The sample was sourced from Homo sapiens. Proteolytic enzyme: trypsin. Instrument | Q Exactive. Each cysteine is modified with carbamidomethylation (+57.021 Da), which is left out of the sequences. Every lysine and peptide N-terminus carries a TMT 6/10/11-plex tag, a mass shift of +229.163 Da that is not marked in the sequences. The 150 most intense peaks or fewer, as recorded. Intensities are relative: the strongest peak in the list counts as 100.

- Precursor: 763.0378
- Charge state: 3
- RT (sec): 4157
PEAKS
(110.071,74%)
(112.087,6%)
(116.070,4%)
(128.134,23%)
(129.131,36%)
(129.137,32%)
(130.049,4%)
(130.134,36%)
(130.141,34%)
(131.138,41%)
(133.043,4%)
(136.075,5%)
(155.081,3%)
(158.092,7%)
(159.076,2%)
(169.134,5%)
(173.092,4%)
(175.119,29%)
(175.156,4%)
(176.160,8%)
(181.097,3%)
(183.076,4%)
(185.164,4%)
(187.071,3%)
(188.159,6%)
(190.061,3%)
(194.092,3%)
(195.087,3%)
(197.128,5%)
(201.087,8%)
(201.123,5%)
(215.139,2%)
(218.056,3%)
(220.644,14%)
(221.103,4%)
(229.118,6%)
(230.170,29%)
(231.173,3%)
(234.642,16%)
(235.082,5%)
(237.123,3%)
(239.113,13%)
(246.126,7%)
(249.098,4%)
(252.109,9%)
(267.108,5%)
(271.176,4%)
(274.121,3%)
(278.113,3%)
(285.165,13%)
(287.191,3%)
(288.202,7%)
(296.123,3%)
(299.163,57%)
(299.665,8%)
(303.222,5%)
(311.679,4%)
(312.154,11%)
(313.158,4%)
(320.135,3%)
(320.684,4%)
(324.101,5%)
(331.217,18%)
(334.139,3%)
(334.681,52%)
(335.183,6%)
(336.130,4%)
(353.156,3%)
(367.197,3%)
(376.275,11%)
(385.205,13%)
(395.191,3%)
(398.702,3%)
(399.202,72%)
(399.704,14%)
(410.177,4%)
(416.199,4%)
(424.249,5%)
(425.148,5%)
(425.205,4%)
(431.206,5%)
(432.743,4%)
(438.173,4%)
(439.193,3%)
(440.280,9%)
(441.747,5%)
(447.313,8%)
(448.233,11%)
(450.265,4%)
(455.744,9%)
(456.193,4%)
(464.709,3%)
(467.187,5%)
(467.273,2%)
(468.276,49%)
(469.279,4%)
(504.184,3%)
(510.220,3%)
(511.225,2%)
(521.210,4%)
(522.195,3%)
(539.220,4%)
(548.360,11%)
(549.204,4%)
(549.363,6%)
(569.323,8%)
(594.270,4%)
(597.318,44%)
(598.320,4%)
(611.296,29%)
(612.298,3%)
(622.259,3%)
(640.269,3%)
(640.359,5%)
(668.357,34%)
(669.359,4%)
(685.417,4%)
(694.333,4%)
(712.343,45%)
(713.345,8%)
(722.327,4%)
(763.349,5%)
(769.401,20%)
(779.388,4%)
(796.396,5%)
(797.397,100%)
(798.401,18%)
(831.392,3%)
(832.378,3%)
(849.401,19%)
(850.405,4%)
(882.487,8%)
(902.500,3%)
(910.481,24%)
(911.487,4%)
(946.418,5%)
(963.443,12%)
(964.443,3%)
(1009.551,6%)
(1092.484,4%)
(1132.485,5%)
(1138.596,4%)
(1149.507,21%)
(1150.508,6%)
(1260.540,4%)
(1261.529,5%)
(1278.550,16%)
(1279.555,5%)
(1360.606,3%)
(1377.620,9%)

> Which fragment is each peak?
110.071 imm. H; 112.087 imm. R-NH3; 128.134 reporter; 129.131 reporter; 129.137 reporter; 130.134 reporter; 130.141 reporter; 131.138 reporter; 133.043 imm. C(cam); 136.075 imm. Y; 158.092 y1-NH3; 159.076 internal EG-CO; 173.092 internal EA-CO; 175.119 y1; 183.076 internal EA-H2O; 187.071 internal EG; 201.087 internal EA; 201.123 internal VE-CO; 221.103 internal HT-H2O; 229.118 internal VE; 230.170 whole tag; 231.173 whole tag M+1; 234.642 b2++; 239.113 internal HT; 246.126 internal CI-CO; 249.098 internal HE-H2O; 252.109 internal NH; 267.108 internal HE; 271.176 y2-NH3; 274.121 internal CI; 288.202 y2; 299.163 b3++; 299.665 b3++ M+1; 303.222 a1; 324.101 internal YC; 331.217 b1; 334.681 b4++; 335.183 b4++ M+1; 353.156 internal NHT; 399.202 b5++; 399.704 b5++ M+1; 416.199 y6-H2O++; 425.148 internal TYC; 425.205 y6++; 431.206 y3-NH3; 438.173 internal GENH; 440.280 a2; 448.233 y3; 450.265 b2-H2O; 455.744 b6++; 467.187 internal HEAE; 468.276 b2; 469.279 b2 M+1; 569.323 a3; 594.270 y4-NH3; 597.318 b3; 598.320 b3 M+1; 611.296 y4; 612.298 y4 M+1; 640.359 a4; 668.357 b4; 669.359 b4 M+1; 694.333 y5-H2O; 712.343 y5; 713.345 y5 M+1; 769.401 a5; 779.388 b5-H2O; 797.397 b5; 798.401 b5 M+1; 831.392 y6-H2O; 832.378 y6-NH3; 849.401 y6; 850.405 y6 M+1; 882.487 a6; 910.481 b6; 911.487 b6 M+1; 946.418 y7-NH3; 963.443 y7; 964.443 y7 M+1; 1009.551 b7; 1092.484 y8; 1132.485 y9-NH3; 1138.596 b8; 1149.507 y9; 1150.508 y9 M+1; 1260.540 y10-H2O; 1261.529 y10-NH3; 1278.550 y10; 1279.555 y10 M+1; 1377.620 y11

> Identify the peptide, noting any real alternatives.
THEAEIVEGENHTYCIR - very strong

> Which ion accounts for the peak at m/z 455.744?
m/z 455.744 is identified as b6++, representing the first 6 residues (THEAEI), charge 2+.

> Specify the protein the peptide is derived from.
Filamin-A (FLNA, P21333), residues 2185 to 2201.

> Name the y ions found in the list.
y1, y2, y3, y4, y5, y6, y7, y8, y9, y10 and y11.